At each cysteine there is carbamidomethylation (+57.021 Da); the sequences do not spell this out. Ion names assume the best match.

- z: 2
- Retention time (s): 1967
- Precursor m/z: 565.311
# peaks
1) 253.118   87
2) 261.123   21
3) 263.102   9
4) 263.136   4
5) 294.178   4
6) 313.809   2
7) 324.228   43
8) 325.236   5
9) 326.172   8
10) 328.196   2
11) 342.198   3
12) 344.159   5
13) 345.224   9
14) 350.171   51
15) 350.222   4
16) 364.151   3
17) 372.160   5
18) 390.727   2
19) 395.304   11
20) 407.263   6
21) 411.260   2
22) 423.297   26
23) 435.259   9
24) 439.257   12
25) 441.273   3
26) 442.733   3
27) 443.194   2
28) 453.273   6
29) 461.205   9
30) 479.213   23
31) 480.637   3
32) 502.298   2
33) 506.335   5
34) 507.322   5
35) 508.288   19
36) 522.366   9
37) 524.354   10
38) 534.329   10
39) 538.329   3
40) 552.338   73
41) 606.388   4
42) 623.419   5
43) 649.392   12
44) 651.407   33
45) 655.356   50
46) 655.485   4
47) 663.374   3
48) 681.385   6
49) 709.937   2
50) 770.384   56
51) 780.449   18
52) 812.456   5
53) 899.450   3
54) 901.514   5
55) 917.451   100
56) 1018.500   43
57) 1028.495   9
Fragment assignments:
y2+	253.118
int PLL	324.228
b3+	326.172
y3+	350.171
a4+	411.260
int PLLV	423.297
b4+	439.257
int EPLL	453.273
y4-H2O+	461.205
y4+	479.213
b5-H2O+	534.329
b5+	552.338
int PLLVEP	649.392
b6+	651.407
b7+	780.449
Proposed peptides:
1. VEPLLVEPYA 0.99
Modifications: none
Elemental formula: C54H84N10O16
Protein: Conserved domain protein (MXAN_3291, Q1D783)
Organism: Myxococcus xanthus

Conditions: This one is from Myxococcus xanthus DK 1622. Conditions of this sample: strain: DK1622 background; material: cells. The sample was digested using trypsin. Mass spectrometer: Orbitrap Exploris 480. Fragmentation method: HCD.